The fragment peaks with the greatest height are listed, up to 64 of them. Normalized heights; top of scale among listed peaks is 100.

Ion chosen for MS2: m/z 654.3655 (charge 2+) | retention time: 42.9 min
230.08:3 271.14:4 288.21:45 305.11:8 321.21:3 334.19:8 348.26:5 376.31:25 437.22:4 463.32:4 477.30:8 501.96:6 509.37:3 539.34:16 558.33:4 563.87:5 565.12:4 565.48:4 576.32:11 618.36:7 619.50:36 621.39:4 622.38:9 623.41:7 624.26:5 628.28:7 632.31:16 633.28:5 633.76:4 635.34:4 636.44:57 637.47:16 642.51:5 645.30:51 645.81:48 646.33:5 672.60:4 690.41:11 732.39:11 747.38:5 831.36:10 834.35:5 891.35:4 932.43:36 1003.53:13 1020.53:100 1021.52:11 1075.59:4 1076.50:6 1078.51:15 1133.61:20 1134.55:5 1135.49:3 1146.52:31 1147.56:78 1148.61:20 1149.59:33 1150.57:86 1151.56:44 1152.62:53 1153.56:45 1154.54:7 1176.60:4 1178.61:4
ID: [+304.2071]-ATVNGSGELR [0.99]
Modifications: a TMTpro tag on the N-terminus | Molecular formula: C48[13C]7H95N15[15N]2O19 | Precursor error: -0.1 ppm | Share of listed intensity explained: 35% | Backbone bonds with an ion: 9 of 9 | Taxon: Streptomyces formicae | Observed mass: 1306.716 Da | Residues the ladder does not order: none
Peak assignments:
y2-NH3	271.14
y2	288.21
a1	348.26
b1	376.31
b2	477.30
b3-H2O	558.33
b3	576.32
y6	618.36
precursor-H2O++	645.30
b4	690.41
y7	732.39
b5	747.38
y8	831.36
b6	834.35
b7	891.35
y9	932.43
b8-NH3	1003.53
b8	1020.53
b8 iso1	1021.52
b9	1133.61
b9 iso1	1134.55

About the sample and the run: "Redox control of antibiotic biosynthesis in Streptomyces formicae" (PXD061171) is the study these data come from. Sample source (organism): Streptomyces formicae. Recorded for this sample: material: whole-cell biomass; medium: SFM agar; time: 5 days growth. The proteins underwent trypsin digestion. Which instrument and fragmentation? Orbitrap Eclipse and CID. MS2 resolution: low (0.5 m/z tolerance).